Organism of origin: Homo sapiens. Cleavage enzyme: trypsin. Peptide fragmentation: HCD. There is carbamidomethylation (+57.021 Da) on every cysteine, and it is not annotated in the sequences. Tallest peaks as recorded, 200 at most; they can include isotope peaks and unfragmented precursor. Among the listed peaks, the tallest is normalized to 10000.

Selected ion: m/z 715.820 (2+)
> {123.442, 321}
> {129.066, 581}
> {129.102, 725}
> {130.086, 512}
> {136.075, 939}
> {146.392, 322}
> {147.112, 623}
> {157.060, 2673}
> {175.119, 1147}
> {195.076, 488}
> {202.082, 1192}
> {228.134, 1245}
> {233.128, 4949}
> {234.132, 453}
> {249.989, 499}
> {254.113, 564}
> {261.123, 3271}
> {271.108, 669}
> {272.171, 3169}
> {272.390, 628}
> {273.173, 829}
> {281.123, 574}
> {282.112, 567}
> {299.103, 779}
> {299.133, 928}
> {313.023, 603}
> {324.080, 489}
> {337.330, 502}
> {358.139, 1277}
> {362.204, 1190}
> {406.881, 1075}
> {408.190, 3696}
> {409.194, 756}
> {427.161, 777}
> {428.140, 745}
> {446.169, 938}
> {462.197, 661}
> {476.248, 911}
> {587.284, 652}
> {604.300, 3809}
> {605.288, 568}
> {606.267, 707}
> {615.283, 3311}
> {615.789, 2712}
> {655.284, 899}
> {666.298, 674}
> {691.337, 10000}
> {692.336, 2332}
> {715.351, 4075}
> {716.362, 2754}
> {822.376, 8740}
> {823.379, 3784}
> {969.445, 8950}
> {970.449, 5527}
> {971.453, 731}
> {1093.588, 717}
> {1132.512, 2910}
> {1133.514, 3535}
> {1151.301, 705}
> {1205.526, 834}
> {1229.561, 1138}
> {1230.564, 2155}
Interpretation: SNPYFMSGANSQK (firm)
Modified residues: none
Theoretical neutral mass: 1429.6296 Da
Cleavages seen: 9 of 12
From protein: Solute carrier family 15 member 1 (SLC15A1, P46059)
Location: 694-706
Species: Homo sapiens
Measured neutral mass: 1429.625 Da
Order taken from the database: S1-N2, G8-A9, S11-Q12
Peak identities: [(147.112, "y1"), (362.204, "y3"), (476.248, "y4"), (604.300, "y6"), (691.337, "y7"), (822.376, "y8"), (969.445, "y9"), (1132.512, "y10"), (1229.561, "y11"), (615.283, "y11^2+"), (202.082, "b2"), (299.133, "b3"), (462.197, "b4"), (129.102, "y1-H2O"), (130.086, "y1-NH3"), (281.123, "b3-H2O"), (282.112, "b3-NH3"), (129.066, "int(GA)"), (233.128, "int(PY-CO)"), (261.123, "int(PY)"), (408.190, "int(PYF)"), (136.075, "Y immonium"), (234.132, "int(PY-CO) isotope"), (409.194, "int(PYF) isotope"), (615.789, "y11^2+ isotope"), (692.336, "y7 isotope"), (823.379, "y8 isotope"), (970.449, "y9 isotope"), (971.453, "y9 2nd isotope"), (1133.514, "y10 isotope")]